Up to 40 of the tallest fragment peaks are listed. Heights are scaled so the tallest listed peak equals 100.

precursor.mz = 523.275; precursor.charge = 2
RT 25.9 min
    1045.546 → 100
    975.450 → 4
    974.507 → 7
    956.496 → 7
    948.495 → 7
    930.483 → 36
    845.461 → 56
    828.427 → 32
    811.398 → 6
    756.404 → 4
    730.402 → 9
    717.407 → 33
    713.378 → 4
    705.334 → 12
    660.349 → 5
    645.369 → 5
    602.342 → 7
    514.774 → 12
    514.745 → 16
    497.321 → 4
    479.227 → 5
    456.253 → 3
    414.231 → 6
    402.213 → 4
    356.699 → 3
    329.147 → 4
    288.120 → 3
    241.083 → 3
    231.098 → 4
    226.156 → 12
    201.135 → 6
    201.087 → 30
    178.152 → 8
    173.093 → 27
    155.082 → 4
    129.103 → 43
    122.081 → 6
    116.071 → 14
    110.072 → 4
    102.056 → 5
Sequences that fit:
* AEQGYRPKP	0.99
Calculated mass: 1044.5352 Da
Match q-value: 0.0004
Precursor neutral mass: 1044.535 Da
Stretches of unproven order: G4-Y5, P7-K8
Explained peaks: imm E (102.056); y1+ (116.071); a2+ (173.093); b2+ (201.087); y2-H2O+ (226.156); b3+ (329.147); y4+ (497.321); b6+ (705.334); y6+ (717.407); y7+ (845.461); b8+ (930.483); y8-H2O+ (956.496); y8+ (974.507); p+ (1045.546)

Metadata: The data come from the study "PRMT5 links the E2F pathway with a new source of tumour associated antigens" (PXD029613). The sample was taken from Homo sapiens. Sample conditions: strain: HCT116; material: colon cancer cells. These peptides were analyzed without prior protease digestion. Spectrometer: Orbitrap Fusion Lumos.